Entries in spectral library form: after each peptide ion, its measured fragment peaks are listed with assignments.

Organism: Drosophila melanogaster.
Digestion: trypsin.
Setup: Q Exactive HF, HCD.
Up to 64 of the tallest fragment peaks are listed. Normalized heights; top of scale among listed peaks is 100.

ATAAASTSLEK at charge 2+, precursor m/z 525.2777
	74.061 (9) Imm-T
	83.061 (5)
	84.081 (7) Imm-K-NH3
	86.097 (77) Imm-L/I
	100.076 (48)
	102.056 (9) Imm-E
	110.060 (6)
	115.087 (22) int(AA-CO)
	118.762 (5)
	118.773 (5)
	126.297 (5)
	126.308 (5)
	127.087 (23)
	129.103 (17) y1-H2O
	130.086 (5) y1-NH3
	136.078 (5)
	143.082 (21) int(AA)
	145.097 (88) a2
	147.113 (16) y1
	155.082 (76) b2-H2O
	167.092 (5)
	173.092 (76) b2
	175.120 (7)
	181.061 (5)
	181.097 (18)
	183.078 (5)
	197.130 (6)
	201.086 (7)
	205.221 (5)
	213.098 (23)
	214.119 (7) int(AAA)
	215.139 (32) int(LE-CO)
	217.082 (20)
	219.876 (7)
	219.920 (60)
	219.942 (13)
	226.119 (100) b3-H2O
	240.134 (7)
	243.134 (10) int(LE)
	243.588 (5)
	244.130 (29) b3
	244.164 (6)
	245.076 (25)
	258.144 (7) y2-H2O
	276.157 (8) y2
	297.157 (7) b4-H2O
	314.170 (4)
	315.165 (18) b4
	472.239 (8)
	476.267 (18) y4
	491.257 (5)
	577.322 (10) y5
	586.319 (8)
	606.260 (7)
	664.355 (65) y6
	699.402 (26)
	708.324 (8)
	709.310 (8)
	717.382 (6) y7-H2O
	735.391 (94) y7
	806.435 (64) y8
	807.427 (9)
	873.506 (5)
	877.462 (63) y9
ID confidence: very strong

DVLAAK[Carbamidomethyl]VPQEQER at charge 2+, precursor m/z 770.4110
	112.296 (1)
	118.947 (1)
	141.102 (7)
	147.113 (2)
	152.142 (1)
	154.312 (1)
	157.134 (1) int(LA-CO)
	169.097 (2)
	173.092 (1)
	175.119 (7) y1
	185.129 (1) int(LA)
	186.125 (10)
	187.108 (19) a2
	187.690 (1)
	199.181 (8)
	201.087 (2)
	215.103 (24) b2
	219.486 (13)
	219.513 (8)
	227.175 (5)
	236.961 (1)
	240.135 (8)
	257.162 (2) int(AK[Carbamidomethyl])
	268.164 (1)
	272.125 (3)
	298.211 (1)
	302.764 (1)
	311.172 (2)
	312.194 (1)
	328.186 (26) b3
	399.222 (20) b4
	427.263 (7) int(AAK[Carbamidomethyl]V)
	429.593 (2)
	432.220 (2) y3
	441.285 (2) int(LAAK[Carbamidomethyl])
	470.261 (6) b5
	501.268 (8)
	516.259 (1)
	535.783 (1) y8++
	540.346 (2)
	561.265 (2) y4
	571.301 (2) y9++
	606.824 (8) y10++
	638.353 (3) b6-NH3
	663.364 (7) y11++
	671.811 (1)
	737.418 (3) b7-NH3
	738.435 (1)
	754.449 (13) b7
	786.126 (2)
	786.375 (100) y6
	800.415 (3)
	857.437 (5)
	885.443 (35) y7
	972.462 (7)
	1043.505 (6)
	1070.561 (21) y8
	1071.323 (1)
	1114.556 (2)
	1141.596 (25) y9
	1212.641 (19) y10
	1213.625 (8)
	1325.725 (2) y11
	1326.722 (2) y11 iso1
ID confidence: strong

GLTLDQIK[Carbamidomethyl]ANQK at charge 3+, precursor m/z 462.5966
	101.072 (3) Imm-Q
	110.072 (9)
	120.081 (11)
	129.103 (24) y1-H2O
	130.065 (3)
	130.086 (18) y1-NH3
	136.076 (9)
	141.102 (16)
	143.118 (40) a2
	147.113 (38) y1
	149.045 (11)
	157.061 (3)
	159.092 (10)
	167.056 (10)
	171.113 (8) b2
	175.119 (3)
	185.165 (5)
	187.145 (25)
	197.129 (3)
	199.181 (17)
	201.123 (7)
	203.122 (3)
	215.139 (7)
	219.932 (23)
	219.955 (6)
	223.064 (3)
	225.044 (5)
	227.176 (3)
	244.094 (3)
	244.166 (3) a3
	246.133 (9)
	254.151 (2) b3-H2O
	258.145 (2) y2-NH3
	262.151 (14)
	270.124 (8)
	273.179 (3)
	276.167 (8)
	288.136 (11)
	298.118 (6)
	333.192 (15)
	341.017 (25)
	341.220 (18)
	343.001 (3)
	357.178 (3) int(LDQ)
	359.028 (100)
	359.080 (3)
	361.026 (3)
	429.089 (40)
	444.224 (55)
	460.252 (6) y4
	501.274 (7) y8++
	519.255 (2)
	557.815 (3) y9++
	559.284 (7)
	608.334 (2) y10++
	608.842 (2)
	610.319 (2) b6-H2O
	623.285 (6)
	624.285 (8)
	645.366 (5) y5
	698.374 (10)
	755.337 (3)
	758.458 (2) y6
	1001.536 (6) y8
ID confidence: strong

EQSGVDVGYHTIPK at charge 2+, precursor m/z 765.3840
	110.072 (10) Imm-H
	129.066 (43)
	129.102 (19) y1-H2O
	147.077 (13)
	147.113 (17) y1
	212.103 (9)
	216.134 (7)
	218.667 (28)
	223.072 (9)
	226.155 (19) y2-H2O
	228.134 (9)
	239.113 (7) int(HT)
	240.098 (44) b2-H2O
	241.080 (13) b2-NH3
	244.166 (100) y2
	258.108 (21) b2
	309.119 (9)
	310.104 (7)
	327.130 (17) b3-H2O
	352.198 (6) int(HTI)
	357.249 (10) y3
	359.156 (16) int(SGVD)
	366.142 (29)
	384.152 (27) b4-H2O
	438.200 (7)
	441.186 (8)
	455.227 (15)
	458.296 (7) y4
	459.198 (13) int(GYHT)
	483.218 (13) b5-H2O
	554.274 (14)
	572.287 (13)
	595.355 (11) y5
	598.250 (7) b6-H2O
	636.831 (6) y12++
	653.339 (8)
	655.283 (7)
	671.345 (11)
	673.297 (12)
	756.876 (5) p-NH3++
	757.367 (7)
	758.410 (8) y6
	768.369 (18)
	786.379 (16)
	815.446 (29) y7
	816.439 (9)
	898.411 (8)
	914.510 (22) y8
	916.414 (11)
	924.451 (5)
	942.468 (17)
	989.433 (6)
	1011.494 (20)
	1029.528 (56) y9
	1079.526 (7)
	1128.596 (7) y10
	1137.502 (7)
	1155.510 (10) b11-H2O
	1156.495 (6) b11-NH3
	1185.628 (12) y11
	1250.577 (6)
	1268.585 (10) b12-H2O
	1272.661 (36) y12
	1286.604 (7) b12
ID confidence: very strong